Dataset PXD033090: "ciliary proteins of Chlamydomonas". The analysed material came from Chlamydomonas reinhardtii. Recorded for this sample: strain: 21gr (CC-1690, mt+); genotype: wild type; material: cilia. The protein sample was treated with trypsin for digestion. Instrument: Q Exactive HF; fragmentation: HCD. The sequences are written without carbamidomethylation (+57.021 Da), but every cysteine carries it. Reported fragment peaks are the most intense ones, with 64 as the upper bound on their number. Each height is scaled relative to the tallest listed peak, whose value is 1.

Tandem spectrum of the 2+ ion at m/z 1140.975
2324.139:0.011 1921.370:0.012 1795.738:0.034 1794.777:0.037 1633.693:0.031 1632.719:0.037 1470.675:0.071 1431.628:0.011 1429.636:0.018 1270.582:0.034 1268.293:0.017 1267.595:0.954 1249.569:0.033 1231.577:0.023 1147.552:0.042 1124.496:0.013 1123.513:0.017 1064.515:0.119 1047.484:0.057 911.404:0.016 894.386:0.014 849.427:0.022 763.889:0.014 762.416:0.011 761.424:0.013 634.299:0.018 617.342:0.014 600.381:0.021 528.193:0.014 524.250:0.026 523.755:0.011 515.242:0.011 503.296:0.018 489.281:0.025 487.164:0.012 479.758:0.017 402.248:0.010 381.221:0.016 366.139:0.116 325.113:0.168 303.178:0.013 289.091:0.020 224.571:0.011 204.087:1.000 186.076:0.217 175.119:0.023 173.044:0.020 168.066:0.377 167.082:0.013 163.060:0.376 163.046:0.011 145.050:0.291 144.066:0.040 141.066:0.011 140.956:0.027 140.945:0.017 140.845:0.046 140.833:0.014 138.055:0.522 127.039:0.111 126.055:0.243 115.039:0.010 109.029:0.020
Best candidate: TN(+1216.42)MTNTVQR (prob. 90%)
PTMs: an N-glycan of composition HexNAc2Hex5 on N2; Formula: C87H149N17O51S; Calculated mass: 2279.9309 Da; Bond coverage: 6 of 8; Stretches of unproven order: T1-N2, M3-T4
Annotation:
mz,ion
138.06,oxonium HexNAc fragment
144.07,oxonium HexNAc fragment
168.07,oxonium HexNAc-2H2O
175.12,y1
186.08,oxonium HexNAc-H2O
204.09,oxonium HexNAc
303.18,y2
366.14,oxonium HexHexNAc
402.25,y3
503.30,y4
528.19,oxonium Hex2HexNAc
617.34,y5
634.30,Y1²⁺
849.43,y7
1064.52,Y0
1267.60,Y1
1470.68,Y2
1632.72,Y3
1794.78,Y4